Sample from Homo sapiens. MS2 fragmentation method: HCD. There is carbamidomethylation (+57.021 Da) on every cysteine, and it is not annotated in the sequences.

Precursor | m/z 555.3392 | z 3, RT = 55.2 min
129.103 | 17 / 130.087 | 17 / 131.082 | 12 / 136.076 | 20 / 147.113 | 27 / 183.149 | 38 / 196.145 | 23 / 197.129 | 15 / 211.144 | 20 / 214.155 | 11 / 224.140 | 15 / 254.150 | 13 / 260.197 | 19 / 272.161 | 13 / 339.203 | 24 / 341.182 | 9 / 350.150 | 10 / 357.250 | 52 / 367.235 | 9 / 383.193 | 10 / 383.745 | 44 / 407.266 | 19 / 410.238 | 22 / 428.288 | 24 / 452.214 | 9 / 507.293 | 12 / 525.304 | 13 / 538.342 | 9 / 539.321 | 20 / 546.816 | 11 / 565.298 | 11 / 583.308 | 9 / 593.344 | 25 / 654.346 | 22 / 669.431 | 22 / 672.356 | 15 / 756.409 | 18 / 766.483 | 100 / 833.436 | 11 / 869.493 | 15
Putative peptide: SALESLALIPLQAPLK
Probability: 99%
Modified residues: none
Formula: C77H134N18O22
Precursor error: +2.3 ppm
Explained intensity: 69%
Protein: Phospholipid transfer protein (PLTP, P55058)
Location: 400-415
Neutral mass: 1662.996 Da
Order not shown by the fragments: S1-L3, E4-A7, L11-Q12
What each peak is: y1-H2O at 129.10; y1-NH3 at 130.09; a2 at 131.08; y1 at 147.11; internal IP-CO at 183.15; internal IP at 211.14; b3-H2O at 254.15; y2 at 260.20; b3 at 272.16; internal PLQ at 339.20; y3 at 357.25; b4-H2O at 383.19; y7²⁺ at 383.75; internal PLQA at 410.24; y4 at 428.29; internal PLQAP at 507.29; y5-NH3 at 539.32; b6-H2O at 583.31; b7-H2O at 654.35; y6 at 669.43; b7 at 672.36; y7 at 766.48